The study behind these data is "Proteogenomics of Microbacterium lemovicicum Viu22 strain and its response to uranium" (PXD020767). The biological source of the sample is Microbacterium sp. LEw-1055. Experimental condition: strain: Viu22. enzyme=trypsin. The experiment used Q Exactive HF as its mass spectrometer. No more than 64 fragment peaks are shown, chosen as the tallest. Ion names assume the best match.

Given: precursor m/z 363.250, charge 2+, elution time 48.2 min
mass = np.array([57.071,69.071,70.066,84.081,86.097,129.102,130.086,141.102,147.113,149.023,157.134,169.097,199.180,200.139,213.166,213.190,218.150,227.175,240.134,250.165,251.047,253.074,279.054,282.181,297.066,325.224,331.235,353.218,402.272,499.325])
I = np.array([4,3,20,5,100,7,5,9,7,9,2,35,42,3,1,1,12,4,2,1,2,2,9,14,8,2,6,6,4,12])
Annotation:
imm(L/I)	86.097
a2	199.180
int PA	169.097
imm(P)	70.066
int IPA	282.181
y5	499.325
y2	218.150
int PA-CO	141.102
y1-H2O	129.102
y1	147.113
y3	331.235
int PAIA	353.218
y1-NH3	130.086
imm(K-NH3)	84.081
y4	402.272
b2	227.175
y2-H2O	200.139
y5(2+)	250.165
ID: LIPAIAK
Confidence: almost certain
Next best: none found
Mods: none | Molecular formula: C35H64N8O8 | Calculated monoisotopic mass: 724.4847 Da | Matched intensity: 87% | Observed mass: 724.485 Da | Order not shown by the fragments: none